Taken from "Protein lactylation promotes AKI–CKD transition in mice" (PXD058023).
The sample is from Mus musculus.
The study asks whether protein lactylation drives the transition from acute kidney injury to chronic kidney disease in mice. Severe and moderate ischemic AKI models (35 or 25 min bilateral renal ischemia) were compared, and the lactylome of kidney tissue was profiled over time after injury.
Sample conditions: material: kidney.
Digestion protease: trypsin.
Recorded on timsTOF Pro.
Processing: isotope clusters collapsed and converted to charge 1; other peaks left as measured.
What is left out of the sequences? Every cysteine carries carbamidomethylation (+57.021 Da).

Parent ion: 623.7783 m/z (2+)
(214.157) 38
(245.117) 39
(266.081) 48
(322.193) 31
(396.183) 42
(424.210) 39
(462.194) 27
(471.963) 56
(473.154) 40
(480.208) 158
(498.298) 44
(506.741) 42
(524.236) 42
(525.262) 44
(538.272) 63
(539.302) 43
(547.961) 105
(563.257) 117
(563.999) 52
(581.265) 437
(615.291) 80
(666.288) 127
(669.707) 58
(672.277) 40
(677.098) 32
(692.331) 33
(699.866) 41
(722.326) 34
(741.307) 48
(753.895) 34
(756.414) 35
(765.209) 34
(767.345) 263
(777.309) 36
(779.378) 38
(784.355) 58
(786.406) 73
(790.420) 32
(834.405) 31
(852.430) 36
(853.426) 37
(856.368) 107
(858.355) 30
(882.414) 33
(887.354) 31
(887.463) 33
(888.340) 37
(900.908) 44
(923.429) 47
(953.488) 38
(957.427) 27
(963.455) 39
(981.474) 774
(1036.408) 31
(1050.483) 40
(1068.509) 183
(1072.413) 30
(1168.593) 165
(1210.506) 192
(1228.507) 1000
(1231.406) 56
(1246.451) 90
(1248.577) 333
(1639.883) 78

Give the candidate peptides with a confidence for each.
DHNTIWK[hydroxyisobutyryl]SC (prob. 90%)

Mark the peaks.
y2 +SC	266.081
y3 +K[hydroxyisobutyryl]	480.208
y4 +W	666.288
y5 +I	779.378
b5	581.265
b6 +W	767.345
b7 +K[hydroxyisobutyryl]	981.474
b8 +S	1068.509
y3-H2O	462.194
b5-H2O	563.257
b7-H2O	963.455

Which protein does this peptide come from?
D-amino-acid oxidase (Dao, P18894), residues 253 to 261.